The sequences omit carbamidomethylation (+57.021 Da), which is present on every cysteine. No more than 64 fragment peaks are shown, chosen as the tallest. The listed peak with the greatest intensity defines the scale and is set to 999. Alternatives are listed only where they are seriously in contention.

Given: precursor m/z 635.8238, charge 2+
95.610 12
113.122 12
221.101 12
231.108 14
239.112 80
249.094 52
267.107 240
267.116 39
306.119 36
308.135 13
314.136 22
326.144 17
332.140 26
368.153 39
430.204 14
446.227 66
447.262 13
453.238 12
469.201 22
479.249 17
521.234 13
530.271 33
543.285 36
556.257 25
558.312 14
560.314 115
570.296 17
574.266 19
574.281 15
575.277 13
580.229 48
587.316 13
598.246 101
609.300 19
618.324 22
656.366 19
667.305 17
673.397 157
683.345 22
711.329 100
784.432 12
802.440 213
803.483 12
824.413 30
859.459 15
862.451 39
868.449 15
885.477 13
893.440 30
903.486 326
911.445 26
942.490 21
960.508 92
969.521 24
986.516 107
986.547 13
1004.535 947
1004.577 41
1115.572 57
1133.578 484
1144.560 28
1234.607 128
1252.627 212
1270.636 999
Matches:
#1 HETTELISANR | firm, 99%
Backbone bonds with an ion: 8 of 10; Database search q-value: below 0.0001; Observed mass: 1269.633 Da
Assignments:
1270.636: precursor
1004.535: y9
1133.578: y10
903.486: y8
267.107: b2
802.440: y7
673.397: y6
560.314: y5
986.516: y9-H2O
598.246: b5
711.329: b6
239.112: a2
1115.572: y10-H2O
580.229: b5-H2O
368.153: b3
543.285: y5-NH3
824.413: b7
893.440: b8-H2O
911.445: b8
469.201: b4
656.366: y6-NH3
430.204: y4-NH3
885.477: y8-H2O
784.432: y7-H2O

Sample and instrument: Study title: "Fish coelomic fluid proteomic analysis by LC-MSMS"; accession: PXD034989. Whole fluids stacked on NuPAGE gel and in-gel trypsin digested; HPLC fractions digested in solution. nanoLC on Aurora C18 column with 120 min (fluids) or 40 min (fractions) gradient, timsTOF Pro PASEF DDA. The peptides come from proteins digested with trypsin. Mass spectrometer: timsTOF Pro.